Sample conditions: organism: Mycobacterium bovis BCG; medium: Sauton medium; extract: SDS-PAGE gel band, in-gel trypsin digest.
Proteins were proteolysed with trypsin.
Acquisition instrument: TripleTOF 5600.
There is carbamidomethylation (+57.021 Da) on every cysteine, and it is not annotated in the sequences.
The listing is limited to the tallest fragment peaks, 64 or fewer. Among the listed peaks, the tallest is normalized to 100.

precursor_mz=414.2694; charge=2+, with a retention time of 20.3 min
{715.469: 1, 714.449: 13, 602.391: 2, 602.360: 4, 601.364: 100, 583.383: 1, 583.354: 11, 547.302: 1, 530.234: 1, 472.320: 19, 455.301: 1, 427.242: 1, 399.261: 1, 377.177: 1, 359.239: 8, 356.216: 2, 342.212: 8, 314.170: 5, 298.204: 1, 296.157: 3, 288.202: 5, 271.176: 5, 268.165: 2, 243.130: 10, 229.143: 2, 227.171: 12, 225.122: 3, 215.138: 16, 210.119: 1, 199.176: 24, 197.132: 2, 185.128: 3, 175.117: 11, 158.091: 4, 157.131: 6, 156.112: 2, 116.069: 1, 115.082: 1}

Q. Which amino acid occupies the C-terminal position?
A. Arginine, written R.

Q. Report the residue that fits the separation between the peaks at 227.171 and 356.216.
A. The gap amounts to 129.045; the matching residue is glutamate (E) at residue mass 129.043.

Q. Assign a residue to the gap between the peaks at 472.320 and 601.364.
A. It works out to 129.044, which fits glutamate (E) (residue mass 129.043).

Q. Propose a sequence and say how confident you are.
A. LIELALR
ID confidence: 99%

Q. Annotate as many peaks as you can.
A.
* 157.131 = int(LA-28)
* 158.091 = y1-17
* 175.117 = y1
* 185.128 = int(LA)
* 199.176 = a2
* 215.138 = int(IE-28)
* 225.122 = int(IE-18)
* 227.171 = b2
* 243.130 = int(IE)
* 271.176 = y2-17
* 288.202 = y2
* 296.157 = int(ELA-18)
* 314.170 = int(ELA)
* 342.212 = y3-17
* 356.216 = b3
* 359.239 = y3
* 455.301 = y4-17
* 472.320 = y4
* 583.354 = y5-18
* 601.364 = y5
* 714.449 = y6

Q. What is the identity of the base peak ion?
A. The peak at m/z 601.364 belongs to y5, i.e. the last 5 residues (ELALR), charge 1+.